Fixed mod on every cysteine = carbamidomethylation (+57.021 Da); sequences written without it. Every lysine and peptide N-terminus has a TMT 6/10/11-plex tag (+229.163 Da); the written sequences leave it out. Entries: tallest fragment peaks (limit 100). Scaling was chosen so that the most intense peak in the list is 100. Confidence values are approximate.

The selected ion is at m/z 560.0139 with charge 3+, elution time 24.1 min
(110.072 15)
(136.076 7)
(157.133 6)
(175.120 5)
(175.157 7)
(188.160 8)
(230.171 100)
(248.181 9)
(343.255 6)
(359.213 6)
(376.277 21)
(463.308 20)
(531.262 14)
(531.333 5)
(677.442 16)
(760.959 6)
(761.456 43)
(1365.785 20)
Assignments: 376.277 y1 | 463.308 y2 | 677.442 y4 | 359.213 b1 | 531.262 b3 | 230.171 intact tag
Sequences that fit:
1. EGDKLTLSK | confident, 99%
Modified residues: only the fixed ones; Elemental formula: C66[13C]12H135N14[15N]3O22; Monoisotopic mass: 1677.0281 Da; Mass error: -4.9 ppm; Bond coverage: 5 of 8; Precursor neutral mass: 1677.020 Da; Order not shown by the fragments: G2-D3, K4-L5, T6-L7

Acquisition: Organism of origin: Danio rerio. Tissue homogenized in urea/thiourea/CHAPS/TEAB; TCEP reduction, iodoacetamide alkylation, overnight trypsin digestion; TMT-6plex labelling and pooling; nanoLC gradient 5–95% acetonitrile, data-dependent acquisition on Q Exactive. Recorded for this sample: material: liver; time: 21 days exposure. The digestion used trypsin. Source instrument: Q Exactive.